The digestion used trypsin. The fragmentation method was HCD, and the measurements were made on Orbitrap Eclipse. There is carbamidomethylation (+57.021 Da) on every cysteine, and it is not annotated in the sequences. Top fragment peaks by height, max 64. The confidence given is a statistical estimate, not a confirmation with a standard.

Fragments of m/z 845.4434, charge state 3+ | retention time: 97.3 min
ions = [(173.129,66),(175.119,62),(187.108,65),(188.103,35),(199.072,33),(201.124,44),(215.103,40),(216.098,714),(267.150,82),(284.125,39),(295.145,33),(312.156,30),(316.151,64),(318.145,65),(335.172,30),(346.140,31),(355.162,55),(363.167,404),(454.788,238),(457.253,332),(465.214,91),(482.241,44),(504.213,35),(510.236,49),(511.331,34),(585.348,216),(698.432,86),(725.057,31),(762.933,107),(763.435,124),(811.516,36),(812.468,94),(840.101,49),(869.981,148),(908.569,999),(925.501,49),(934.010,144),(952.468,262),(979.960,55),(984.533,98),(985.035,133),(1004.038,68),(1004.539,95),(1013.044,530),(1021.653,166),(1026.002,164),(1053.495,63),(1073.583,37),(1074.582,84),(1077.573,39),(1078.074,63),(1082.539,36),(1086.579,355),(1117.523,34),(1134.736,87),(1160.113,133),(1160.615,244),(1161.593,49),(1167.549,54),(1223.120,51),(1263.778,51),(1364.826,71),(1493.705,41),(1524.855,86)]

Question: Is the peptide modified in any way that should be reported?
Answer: None.

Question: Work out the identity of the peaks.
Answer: y1 +R = 175.119, y4 +PQG = 457.253, y5 +K = 585.348, y6 +I = 698.432, y7 +L = 811.516, y8 +P = 908.569, y8++ = 454.788, y9 +L = 1021.653, y9++ = 511.331, y10 +L = 1134.736, y11 +E = 1263.778, y12 +T = 1364.826, y13 +C = 1524.855, y13++ = 762.933, y14++ +V = 812.468, y15++ +D = 869.981, y16++ +Q = 934.010, y17++ +T = 984.533, y18++ +G = 1013.044, y19++ +F = 1086.579, y20++ +F = 1160.113, b2 +TN = 216.098, b3 +F = 363.167, b4 +F = 510.236, y16-NH3++ = 925.501, y18-H2O++ = 1004.038, y18-NH3++ = 1004.539, y19-H2O++ = 1077.573, y19-NH3++ = 1078.074, b2-NH3 = 199.072, b3-NH3 = 346.140, a2 = 188.103, a3 = 335.172, a4 = 482.241, internal DV-CO = 187.108, internal DV = 215.103, internal FF-CO = 267.150, internal FF = 295.145, internal CTEL = 504.213, y13++ isotope = 763.435, y17++ isotope = 985.035, y20++ isotope = 1160.615

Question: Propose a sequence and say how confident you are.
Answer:
- TNFFGTQDVCTELLPLIKPQGR [0.99]

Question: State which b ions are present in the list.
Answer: b2, b3 and b4.